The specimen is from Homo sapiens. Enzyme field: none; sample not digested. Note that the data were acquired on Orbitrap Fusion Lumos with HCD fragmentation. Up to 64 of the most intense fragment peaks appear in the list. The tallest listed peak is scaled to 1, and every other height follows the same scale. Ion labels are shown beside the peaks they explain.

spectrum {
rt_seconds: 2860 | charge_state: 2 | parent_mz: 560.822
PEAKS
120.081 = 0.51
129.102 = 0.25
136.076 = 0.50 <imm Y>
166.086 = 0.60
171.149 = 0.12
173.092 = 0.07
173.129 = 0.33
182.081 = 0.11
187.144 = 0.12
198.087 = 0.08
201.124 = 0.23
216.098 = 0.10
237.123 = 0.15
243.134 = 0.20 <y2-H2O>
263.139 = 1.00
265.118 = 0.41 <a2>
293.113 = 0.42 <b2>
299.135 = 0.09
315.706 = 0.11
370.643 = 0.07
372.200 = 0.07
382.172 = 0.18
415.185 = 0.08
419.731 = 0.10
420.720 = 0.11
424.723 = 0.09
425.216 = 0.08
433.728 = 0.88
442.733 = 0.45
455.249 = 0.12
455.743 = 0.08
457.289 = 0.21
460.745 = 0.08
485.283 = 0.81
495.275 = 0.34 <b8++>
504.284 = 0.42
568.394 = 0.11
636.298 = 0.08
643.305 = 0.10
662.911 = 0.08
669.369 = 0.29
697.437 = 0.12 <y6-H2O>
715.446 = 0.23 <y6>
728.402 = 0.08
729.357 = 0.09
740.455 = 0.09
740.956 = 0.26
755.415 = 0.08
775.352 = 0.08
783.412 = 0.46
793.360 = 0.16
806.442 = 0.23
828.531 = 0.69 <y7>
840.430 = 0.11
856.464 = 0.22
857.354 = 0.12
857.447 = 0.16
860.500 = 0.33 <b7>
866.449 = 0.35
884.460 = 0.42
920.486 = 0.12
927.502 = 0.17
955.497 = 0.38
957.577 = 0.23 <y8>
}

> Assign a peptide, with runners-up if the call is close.
YELARVKEI (confidence 99%)

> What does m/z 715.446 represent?
m/z 715.446 is identified as y6, representing the last 6 residues (ARVKEI), charge 1+.

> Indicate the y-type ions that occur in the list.
y6, y7 and y8.